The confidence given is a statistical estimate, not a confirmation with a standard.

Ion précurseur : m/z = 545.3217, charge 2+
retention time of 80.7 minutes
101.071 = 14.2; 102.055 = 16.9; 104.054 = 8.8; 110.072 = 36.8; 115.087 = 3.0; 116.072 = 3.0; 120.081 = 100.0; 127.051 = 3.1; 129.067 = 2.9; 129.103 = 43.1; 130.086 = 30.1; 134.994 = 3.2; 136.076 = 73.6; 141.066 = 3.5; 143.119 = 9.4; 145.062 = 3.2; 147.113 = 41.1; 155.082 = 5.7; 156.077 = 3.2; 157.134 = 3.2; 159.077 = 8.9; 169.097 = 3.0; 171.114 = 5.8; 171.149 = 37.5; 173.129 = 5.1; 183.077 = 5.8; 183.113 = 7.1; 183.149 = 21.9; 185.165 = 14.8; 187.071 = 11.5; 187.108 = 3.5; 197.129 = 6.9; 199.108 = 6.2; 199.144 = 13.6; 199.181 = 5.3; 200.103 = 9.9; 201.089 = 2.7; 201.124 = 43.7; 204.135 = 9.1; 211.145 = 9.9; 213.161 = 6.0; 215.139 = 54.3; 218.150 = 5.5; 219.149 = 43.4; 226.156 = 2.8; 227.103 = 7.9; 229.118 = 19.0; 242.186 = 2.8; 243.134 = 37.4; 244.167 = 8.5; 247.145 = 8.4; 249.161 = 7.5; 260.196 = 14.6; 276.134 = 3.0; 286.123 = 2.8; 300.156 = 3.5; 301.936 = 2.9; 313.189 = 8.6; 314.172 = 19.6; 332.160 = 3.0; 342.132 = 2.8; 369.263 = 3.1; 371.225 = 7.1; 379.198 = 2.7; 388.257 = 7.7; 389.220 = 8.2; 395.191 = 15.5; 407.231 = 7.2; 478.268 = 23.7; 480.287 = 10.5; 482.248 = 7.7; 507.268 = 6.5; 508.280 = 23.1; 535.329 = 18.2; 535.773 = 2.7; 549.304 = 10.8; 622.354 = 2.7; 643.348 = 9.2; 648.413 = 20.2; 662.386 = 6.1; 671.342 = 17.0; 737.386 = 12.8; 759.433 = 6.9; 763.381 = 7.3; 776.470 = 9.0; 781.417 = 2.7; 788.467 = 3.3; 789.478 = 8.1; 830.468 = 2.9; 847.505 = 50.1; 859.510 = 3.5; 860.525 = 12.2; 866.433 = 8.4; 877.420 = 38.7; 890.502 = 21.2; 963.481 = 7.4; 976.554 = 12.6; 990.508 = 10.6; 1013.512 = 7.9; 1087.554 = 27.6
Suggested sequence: LEAQLFQLK
Probability correct: 99%
Theoretical neutral mass: 1088.6230 Da; Error: +5.4 ppm; Share of listed intensity explained: 38%; Bond coverage: 8 of 8; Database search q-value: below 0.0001; Protein match: GRIP and coiled-coil domain-containing protein 2 (Gcc2, Q8CHG3); Organism: Mus musculus; Neutral mass: 1088.629 Da
Marked peaks: immonium Q = 101.071, immonium E = 102.055, immonium F = 120.081, y1-H2O = 129.103, y1-NH3 = 130.086, y1 = 147.113, a2 = 215.139, y2-H2O = 242.186, b2 = 243.134, y2 = 260.196, int(AQL) = 313.189, b3 = 314.172, y3-NH3 = 371.225, y3 = 388.257, int(QLF) = 389.220, y4 = 535.329, y5 = 648.413, y6-NH3 = 759.433, y6 = 776.470, y7-NH3 = 830.468, y7 = 847.505, y8 = 976.554

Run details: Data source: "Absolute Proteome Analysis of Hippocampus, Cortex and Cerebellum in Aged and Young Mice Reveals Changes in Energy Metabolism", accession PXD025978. Source organism: Mus musculus. Proteins were subjected to digestion with trypsin. Instrument and fragmentation method: Q Exactive HF, HCD.